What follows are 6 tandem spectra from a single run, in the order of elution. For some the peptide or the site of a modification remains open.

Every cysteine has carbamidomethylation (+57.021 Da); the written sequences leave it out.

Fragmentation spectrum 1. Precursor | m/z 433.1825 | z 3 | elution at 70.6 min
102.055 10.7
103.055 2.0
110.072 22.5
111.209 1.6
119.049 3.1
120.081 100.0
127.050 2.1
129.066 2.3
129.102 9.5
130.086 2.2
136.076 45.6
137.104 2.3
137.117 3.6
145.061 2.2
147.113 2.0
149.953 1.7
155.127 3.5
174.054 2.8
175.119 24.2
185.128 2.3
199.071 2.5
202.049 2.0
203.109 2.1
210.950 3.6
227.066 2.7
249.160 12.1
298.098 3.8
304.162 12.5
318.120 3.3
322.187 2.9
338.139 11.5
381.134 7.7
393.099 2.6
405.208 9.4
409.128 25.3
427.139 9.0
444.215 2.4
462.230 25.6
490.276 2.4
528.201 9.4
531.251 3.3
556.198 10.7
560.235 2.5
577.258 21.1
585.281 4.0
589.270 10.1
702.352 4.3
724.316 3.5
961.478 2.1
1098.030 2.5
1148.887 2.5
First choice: ECHFFN[Deamidated]GTER
Estimated confidence: 99%
Neutral mass: 1296.526 Da
Stretches of unproven order: E1-H3
Peaks accounted for:
ion	m/z
a1	102.055
H immonium	110.072
F immonium	120.081
y1	175.119
y3++	203.109
int. CH	298.098
y2	304.162
y3	405.208
b3-H2O	409.128
b3	427.139
y4-H2O	444.215
y4	462.230
b4-H2O	556.198
y5-NH3	560.235
y5	577.258

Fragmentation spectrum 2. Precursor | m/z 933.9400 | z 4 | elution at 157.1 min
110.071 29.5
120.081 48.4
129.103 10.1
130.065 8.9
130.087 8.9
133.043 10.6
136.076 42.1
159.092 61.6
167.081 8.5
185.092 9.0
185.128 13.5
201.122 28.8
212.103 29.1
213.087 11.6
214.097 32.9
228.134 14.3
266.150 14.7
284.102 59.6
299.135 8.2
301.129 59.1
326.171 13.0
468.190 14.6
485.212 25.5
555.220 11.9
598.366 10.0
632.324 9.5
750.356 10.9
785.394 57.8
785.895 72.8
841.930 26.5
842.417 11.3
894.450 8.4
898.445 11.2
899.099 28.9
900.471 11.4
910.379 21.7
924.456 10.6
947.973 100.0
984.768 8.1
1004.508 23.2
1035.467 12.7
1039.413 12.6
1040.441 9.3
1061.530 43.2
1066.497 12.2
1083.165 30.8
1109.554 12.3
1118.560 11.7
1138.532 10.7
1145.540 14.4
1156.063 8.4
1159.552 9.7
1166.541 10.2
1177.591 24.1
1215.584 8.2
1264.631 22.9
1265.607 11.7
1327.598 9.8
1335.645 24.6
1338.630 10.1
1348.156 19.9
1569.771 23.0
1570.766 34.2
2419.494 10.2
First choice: WNPSPPACEPNSCINLPDIPHASWETYPRPTK selected as M+1
Estimated confidence: 65%
Runners-up: WNPSPPACEPN[Deamidated]SCINLPDIPHASWETYPRPTK (confidence 20%)
A deamidated peptide is hard to tell from a heavier isotope of the unmodified one.
Species: Homo sapiens
Neutral mass: 3731.731 Da (M+1 peak)
Peaks accounted for (top candidate):
ion	m/z
H immonium	110.071
y1-H2O	129.103
y1-NH3	130.087
C(cam) immonium	133.043
Y immonium	136.076
W immonium	159.092
int. PS-H2O	167.081
int. PS	185.092
int. NP	212.103
int. PD	213.087
int. IN	228.134
int. PPA	266.150
b2-NH3	284.102
int. NPS	299.135
b2	301.129
int. LPD	326.171
b4-NH3	468.190
b4	485.212
int. PPACE	555.220
y5	598.366
y16+++	632.324
b7	750.356
y13++	785.394
y13++ 13C	785.895
y14++	841.930
y23+++	898.445
b8	910.379
y16++	947.973
y17++	1004.508
b9	1039.413
y18++	1061.530
y28+++	1083.165
y19-NH3++	1109.554
y9	1177.591
y10	1264.631
y11	1335.645
y23-NH3++	1338.630
y13	1569.771
y13 13C	1570.766

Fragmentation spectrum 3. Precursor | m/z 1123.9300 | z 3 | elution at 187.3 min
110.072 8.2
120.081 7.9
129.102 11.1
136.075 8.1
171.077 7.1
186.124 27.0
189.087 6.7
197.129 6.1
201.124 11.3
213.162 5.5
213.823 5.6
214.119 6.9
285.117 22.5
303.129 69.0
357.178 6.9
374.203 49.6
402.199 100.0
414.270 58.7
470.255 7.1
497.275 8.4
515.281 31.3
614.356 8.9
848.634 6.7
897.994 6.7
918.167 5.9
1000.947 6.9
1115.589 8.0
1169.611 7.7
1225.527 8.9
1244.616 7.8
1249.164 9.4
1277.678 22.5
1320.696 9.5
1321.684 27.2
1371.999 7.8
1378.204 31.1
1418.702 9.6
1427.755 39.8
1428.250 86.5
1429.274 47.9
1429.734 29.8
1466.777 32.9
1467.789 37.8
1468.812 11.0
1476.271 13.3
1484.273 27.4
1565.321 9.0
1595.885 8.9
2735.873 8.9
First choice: STNVIVDSGGFDELGGLLKPTVASQNQNLPVAK selected as M+1
Estimated confidence: 60%
Runners-up: STNVIVDSGGFDELGGLLKPTVASQN[Deamidated]QNLPVAK (confidence 10%); STNVIVDSGGFDELGGLLKPTVASQNQN[Deamidated]LPVAK (confidence 10%); STNVIVDSGGFDELGGLLKPTVASQNQ[Deamidated]NLPVAK (confidence 5%)
Species: Homo sapiens
Neutral mass: 3368.768 Da (M+1 peak)
Peaks accounted for (top candidate):
ion	m/z
F immonium	120.081
y1-H2O	129.102
b2-H2O	171.077
int. NV-CO	186.124
b2	189.087
int. PV	197.129
y2-NH3	201.124
int. NV	214.119
b3-H2O	285.117
b3	303.129
int. ELGG	357.178
a4	374.203
b4	402.199
y4	414.270
b5-H2O	497.275
b5	515.281
b6	614.356
y11	1169.611
y26++	1320.696
y27++	1378.204
y28++	1427.755
y28++ 13C	1428.250
y14	1466.777
y14 13C	1467.789
y29++	1484.273

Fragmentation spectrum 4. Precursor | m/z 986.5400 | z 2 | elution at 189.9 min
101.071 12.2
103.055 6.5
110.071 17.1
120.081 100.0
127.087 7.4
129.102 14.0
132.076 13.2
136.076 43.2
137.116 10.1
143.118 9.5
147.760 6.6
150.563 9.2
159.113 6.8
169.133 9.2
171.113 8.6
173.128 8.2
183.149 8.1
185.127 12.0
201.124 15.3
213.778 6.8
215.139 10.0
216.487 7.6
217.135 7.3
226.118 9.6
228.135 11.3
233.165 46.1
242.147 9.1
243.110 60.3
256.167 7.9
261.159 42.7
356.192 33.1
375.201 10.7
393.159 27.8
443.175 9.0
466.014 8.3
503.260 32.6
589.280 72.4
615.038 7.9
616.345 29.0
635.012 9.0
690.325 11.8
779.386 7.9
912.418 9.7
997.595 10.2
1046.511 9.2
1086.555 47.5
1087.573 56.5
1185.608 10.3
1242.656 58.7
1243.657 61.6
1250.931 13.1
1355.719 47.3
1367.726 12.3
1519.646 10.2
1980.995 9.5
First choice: FINQLLGVVPLSTPTEDK selected as M+1
Estimated confidence: 90%
Species: Homo sapiens
Neutral mass: 1971.065 Da (M+1 peak)
Stretches of unproven order: F1-I2, G7-V8, V9-S12, P14-K18
Peaks accounted for:
ion	m/z
Q immonium	101.071
F immonium	120.081
y1-H2O	129.102
int. LG-CO	143.118
int. LG	171.113
int. LS-CO	173.128
int. LS	201.124
int. IN	228.135
a2	233.165
int. QL	242.147
int. NQ	243.110
int. GVV	256.167
b2	261.159
int. INQ	356.192
b3	375.201
int. PTED	443.175
b4	503.260
y5	589.280
b5	616.345
y6	690.325
y10	1086.555
y12	1242.656
y12 13C	1243.657
y13	1355.719

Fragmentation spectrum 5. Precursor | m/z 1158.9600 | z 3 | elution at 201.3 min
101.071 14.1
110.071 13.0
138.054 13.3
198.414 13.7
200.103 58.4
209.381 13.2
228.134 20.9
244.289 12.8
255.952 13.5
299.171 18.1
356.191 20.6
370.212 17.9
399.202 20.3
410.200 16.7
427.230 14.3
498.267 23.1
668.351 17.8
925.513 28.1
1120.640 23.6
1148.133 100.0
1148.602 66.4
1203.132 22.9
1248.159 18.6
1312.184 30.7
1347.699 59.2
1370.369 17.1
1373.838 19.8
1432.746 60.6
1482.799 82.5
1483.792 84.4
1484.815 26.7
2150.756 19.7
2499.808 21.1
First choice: AQVQALGLAEAQPMAVVQ[Deamidated]SVPGAHPVPVYAFSIK
Estimated confidence: 85%
Species: Homo sapiens
Neutral mass: 3473.858 Da
Stretches of unproven order: A1-Q2, G7-L8, E10-V20, P21-H24, P25-K34
Peaks accounted for:
ion	m/z
Q immonium	101.071
H immonium	110.071
b2	200.103
int. QV	228.134
b3	299.171
y6-NH3++	356.191
b4-NH3	410.200
b4	427.230
b5	498.267
y10	1120.640
y23-H2O++	1203.132
y25++	1312.184
y26++	1347.699
y28++	1432.746
y14	1482.799
y14 13C	1483.792

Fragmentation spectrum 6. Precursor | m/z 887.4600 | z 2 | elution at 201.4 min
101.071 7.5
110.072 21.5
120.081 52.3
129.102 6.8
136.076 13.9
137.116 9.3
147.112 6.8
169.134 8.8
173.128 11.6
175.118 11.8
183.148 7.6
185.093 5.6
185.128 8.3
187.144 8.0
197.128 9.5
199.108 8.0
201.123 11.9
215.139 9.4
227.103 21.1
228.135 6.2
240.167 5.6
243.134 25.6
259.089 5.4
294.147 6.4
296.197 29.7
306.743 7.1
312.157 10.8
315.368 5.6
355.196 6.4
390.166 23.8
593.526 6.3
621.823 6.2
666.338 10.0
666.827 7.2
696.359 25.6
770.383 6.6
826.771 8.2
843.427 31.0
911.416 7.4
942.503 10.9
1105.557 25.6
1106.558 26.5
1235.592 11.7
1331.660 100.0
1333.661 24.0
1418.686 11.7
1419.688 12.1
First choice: [Acetyl]-ISLSPEYVFSVSTFR
Estimated confidence: 99%
Species: Homo sapiens
Neutral mass: 1772.905 Da
Stretches of unproven order: I1-S2, P5-E6, S10-F14
Peaks accounted for:
ion	m/z
F immonium	120.081
Y immonium	136.076
int. SL-CO	173.128
y1	175.118
int. SP	185.093
int. PE-CO	199.108
int. SL	201.123
a2	215.139
int. PE	227.103
b2	243.134
int. PEY	390.166
y11++	666.338
y6	696.359
y7	843.427
y8	942.503
y9	1105.557
y9 13C	1106.558
y11	1331.660
b12-H2O	1333.661
y12	1418.686
y12 13C	1419.688

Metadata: In terms of species, the sample is from Homo sapiens. Experimental condition: material: formalin-fixed paraffin-embedded tumor tissue; clinical group: diffuse large B-cell lymphoma; mixed: patient tumor and super-SILAC cell line standard; extract: tryptic peptides, strong anion exchange fractionation. Digestion of the proteins employed trypsin. MS/MS fragmentation: HCD.